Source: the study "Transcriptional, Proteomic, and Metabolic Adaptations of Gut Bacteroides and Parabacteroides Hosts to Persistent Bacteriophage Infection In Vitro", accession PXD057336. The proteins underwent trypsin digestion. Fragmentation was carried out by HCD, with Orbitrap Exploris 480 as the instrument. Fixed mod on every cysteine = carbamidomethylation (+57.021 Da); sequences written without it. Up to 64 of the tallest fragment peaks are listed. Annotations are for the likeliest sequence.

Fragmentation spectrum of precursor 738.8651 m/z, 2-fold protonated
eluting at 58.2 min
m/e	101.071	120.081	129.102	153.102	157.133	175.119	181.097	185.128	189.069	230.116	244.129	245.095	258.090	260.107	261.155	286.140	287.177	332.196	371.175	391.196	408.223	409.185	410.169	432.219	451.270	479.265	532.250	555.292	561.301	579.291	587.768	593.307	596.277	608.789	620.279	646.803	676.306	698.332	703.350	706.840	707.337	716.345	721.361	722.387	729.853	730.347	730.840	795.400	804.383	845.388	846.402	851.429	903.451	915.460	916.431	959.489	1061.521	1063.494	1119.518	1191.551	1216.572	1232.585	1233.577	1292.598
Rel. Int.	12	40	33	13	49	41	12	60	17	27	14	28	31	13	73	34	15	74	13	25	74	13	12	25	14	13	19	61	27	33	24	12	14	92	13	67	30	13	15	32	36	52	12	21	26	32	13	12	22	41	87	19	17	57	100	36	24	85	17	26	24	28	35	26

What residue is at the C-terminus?
Arginine [R].

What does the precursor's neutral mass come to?
Multiplying (m/z − 1.00728) by 2 gives a neutral mass of 1475.716 Da.

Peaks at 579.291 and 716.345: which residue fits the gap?
Gap 137.054: histidine (H), residue mass 137.059.

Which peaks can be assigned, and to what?
| m/z | ion |
|---|---|
| 175.119 | y1 |
| 432.219 | y4 |
| 579.291 | y5 |
| 716.345 | y6 |
| 845.388 | y7 |
| 916.431 | y8 |
| 1063.494 | y9 |
| 532.250 | y9(2+) |
| 1191.551 | y10 |
| 596.277 | y10(2+) |
| 1292.598 | y11 |
| 646.803 | y11(2+) |
| 703.350 | y12(2+) |
| 185.128 | b2 |
| 561.301 | b5 |
| 698.332 | y6-H2O |
| 587.768 | y10-NH3(2+) |
| 157.133 | a2 |
| 729.853 | p-H2O(2+) |
| 730.347 | p-NH3(2+) |
| 101.071 | Imm-Q |
| 120.081 | Imm-F |

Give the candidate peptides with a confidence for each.
- ALTQFAEHFGAER (prob. 0.99)
Likely co-fragmented peptide: MGAPCIGINDSGGAR, charge 2, m/z 738.34; its peaks: b2 189.069, b3 260.107, y9 846.402, y10 959.489, y11 1119.518, y12 1216.572